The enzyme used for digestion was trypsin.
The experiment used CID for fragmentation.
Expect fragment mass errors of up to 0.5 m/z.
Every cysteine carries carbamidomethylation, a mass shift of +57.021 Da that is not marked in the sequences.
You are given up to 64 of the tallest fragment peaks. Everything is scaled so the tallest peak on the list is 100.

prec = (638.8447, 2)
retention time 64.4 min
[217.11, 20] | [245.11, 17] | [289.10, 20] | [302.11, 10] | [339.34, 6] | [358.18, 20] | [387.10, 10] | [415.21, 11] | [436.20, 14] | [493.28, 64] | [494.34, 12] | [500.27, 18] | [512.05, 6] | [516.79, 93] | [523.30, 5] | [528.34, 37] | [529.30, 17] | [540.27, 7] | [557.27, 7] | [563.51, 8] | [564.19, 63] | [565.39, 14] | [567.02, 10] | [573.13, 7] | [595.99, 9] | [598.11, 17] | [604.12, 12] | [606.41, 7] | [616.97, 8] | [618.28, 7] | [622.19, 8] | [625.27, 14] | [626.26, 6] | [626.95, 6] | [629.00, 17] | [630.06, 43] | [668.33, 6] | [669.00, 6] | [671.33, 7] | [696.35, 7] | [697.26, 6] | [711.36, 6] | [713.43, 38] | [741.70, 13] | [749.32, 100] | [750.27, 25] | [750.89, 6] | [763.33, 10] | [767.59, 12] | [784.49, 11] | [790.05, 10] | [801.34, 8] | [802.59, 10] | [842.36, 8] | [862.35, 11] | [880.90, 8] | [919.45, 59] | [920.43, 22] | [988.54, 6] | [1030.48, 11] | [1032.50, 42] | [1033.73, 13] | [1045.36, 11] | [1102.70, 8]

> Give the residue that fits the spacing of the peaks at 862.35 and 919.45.
The gap amounts to 57.10; the matching residue is glycine (G) at residue mass 57.02.

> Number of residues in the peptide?
13 residues long.

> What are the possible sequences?
MLLGLNAAGFGGR, probability 99%

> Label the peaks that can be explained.
a2 = 217.11, b2 = 245.11, y3 = 289.10, b3 = 358.18, b4 = 415.21, y4 = 436.20, y5 = 493.28, y5 isotope = 494.34, a5 = 500.27, y11^2 = 516.79, b5 = 528.34, b5 isotope = 529.30, y6 = 564.19, y6 isotope = 565.39, y7-NH3 = 618.28, b6-NH3 = 625.27, b6-NH3 isotope = 626.26, prec-H2O^2 = 630.06, b7-NH3 = 696.35, b7 = 713.43, y8 = 749.32, y8 isotope = 750.27, b8 = 784.49, y9 = 862.35, y10 = 919.45, y10 isotope = 920.43, b10 = 988.54, y11 = 1032.50